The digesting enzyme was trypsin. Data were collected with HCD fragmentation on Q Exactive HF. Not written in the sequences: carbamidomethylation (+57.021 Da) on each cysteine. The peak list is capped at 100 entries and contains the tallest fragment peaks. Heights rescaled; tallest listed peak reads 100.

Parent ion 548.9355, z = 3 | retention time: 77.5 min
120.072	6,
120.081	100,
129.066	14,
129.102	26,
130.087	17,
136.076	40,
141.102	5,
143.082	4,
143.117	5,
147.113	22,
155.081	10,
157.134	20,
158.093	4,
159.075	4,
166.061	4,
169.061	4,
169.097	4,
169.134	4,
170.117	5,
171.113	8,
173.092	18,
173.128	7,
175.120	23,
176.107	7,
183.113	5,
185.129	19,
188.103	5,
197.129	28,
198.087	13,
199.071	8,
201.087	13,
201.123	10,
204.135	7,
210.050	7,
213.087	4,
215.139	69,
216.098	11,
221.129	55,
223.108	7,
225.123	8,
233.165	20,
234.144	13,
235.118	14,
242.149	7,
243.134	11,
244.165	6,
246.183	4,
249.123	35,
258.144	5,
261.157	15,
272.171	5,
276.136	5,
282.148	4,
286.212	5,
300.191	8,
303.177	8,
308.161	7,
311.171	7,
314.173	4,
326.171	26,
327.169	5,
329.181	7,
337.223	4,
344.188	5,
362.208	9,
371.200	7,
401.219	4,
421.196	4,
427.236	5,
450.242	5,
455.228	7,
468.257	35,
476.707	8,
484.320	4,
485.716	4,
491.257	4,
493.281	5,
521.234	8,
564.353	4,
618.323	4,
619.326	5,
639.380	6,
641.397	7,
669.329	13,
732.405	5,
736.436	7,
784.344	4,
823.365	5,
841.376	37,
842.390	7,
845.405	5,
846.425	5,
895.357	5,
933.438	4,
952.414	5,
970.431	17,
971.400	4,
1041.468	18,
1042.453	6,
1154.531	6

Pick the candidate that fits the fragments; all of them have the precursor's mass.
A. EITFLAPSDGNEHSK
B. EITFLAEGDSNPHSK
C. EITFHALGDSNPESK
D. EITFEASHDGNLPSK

Answer: B
Tally of matched b and y ions: 11 for A, 16 for B, 6 for C and 6 for D.

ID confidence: confident, 99%
Interpreted peaks:
* 120.081 = imm(F)
* 129.102 = y1-H2O
* 130.087 = y1-NH3
* 147.113 = y1
* 215.139 = a2
* 225.123 = b2-H2O
* 234.144 = y2
* 243.134 = b2
* 314.173 = LAE internal
* 326.171 = b3-H2O
* 344.188 = b3
* 362.208 = ITF internal
* 371.200 = y3
* 421.196 = y8^2
* 450.242 = y4-H2O
* 468.257 = y4
* 476.707 = y9-H2O^2
* 485.716 = y9^2
* 491.257 = b4
* 521.234 = y10^2
* 669.329 = y6
* 784.344 = y7
* 823.365 = y8-H2O
* 841.376 = y8
* 952.414 = y9-H2O
* 970.431 = y9
* 1041.468 = y10
* 1154.531 = y11